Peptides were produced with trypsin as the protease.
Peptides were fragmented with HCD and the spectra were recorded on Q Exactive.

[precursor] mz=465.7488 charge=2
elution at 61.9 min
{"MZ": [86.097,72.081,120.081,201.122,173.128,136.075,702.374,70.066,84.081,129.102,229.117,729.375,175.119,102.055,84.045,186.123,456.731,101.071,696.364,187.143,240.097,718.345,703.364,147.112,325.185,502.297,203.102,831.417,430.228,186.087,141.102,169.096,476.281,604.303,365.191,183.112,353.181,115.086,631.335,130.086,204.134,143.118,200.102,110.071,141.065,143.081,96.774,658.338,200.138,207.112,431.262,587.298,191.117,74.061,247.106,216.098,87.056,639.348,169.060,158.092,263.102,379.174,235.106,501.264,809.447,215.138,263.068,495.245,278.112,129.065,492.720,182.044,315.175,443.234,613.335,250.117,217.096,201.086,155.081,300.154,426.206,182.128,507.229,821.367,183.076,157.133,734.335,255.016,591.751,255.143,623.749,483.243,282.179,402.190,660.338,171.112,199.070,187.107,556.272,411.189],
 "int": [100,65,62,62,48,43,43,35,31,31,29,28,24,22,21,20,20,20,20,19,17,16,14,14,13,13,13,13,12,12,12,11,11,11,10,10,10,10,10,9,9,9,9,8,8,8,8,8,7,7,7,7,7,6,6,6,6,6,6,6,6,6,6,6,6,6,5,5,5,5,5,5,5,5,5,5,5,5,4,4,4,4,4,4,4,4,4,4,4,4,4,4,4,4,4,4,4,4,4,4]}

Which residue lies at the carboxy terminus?
K (lysine).

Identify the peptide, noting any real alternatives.
VEAEAGNLK
P(correct): 99%

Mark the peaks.
  72.081 imm(V)
  84.045 imm(E-H2O)
  84.081 imm(K-NH3)
  86.097 imm(L/I)
  87.056 imm(N)
  102.055 imm(E)
  129.102 y1-H2O
  130.086 y1-NH3
  147.112 y1
  201.122 a2
  229.117 b2
  300.154 b3
  411.189 b4-H2O
  431.262 y4
  502.297 y5
  631.335 y6
  702.374 y7
  831.417 y8

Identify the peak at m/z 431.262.
The ion observed at m/z 431.262 is y4. It represents the last 4 residues (GNLK), charge 1+.